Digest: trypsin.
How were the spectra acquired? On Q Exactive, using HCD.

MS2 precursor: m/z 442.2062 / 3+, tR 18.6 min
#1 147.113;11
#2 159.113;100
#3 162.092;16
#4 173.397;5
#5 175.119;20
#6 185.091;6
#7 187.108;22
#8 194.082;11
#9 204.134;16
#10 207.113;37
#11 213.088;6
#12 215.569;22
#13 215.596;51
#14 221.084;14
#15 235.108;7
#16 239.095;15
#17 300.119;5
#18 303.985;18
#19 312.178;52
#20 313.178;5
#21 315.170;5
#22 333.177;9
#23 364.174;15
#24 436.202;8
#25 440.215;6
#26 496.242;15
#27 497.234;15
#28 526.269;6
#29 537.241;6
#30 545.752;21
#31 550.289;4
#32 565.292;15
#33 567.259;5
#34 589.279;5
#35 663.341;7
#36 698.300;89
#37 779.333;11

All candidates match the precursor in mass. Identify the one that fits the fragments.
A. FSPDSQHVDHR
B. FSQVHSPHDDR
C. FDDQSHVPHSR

Option: A; peptide: FSPDSQHVDHR.

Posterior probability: 99%
Fragment matches:
175.119 → y1
207.113 → a2
235.108 → b2
300.119 → SPD internal
312.178 → y2
364.174 → y9^3
436.202 → p-18^3
497.234 → y8^2
526.269 → y4
537.241 → y9-17^2
545.752 → y9^2
589.279 → y10^2
663.341 → y5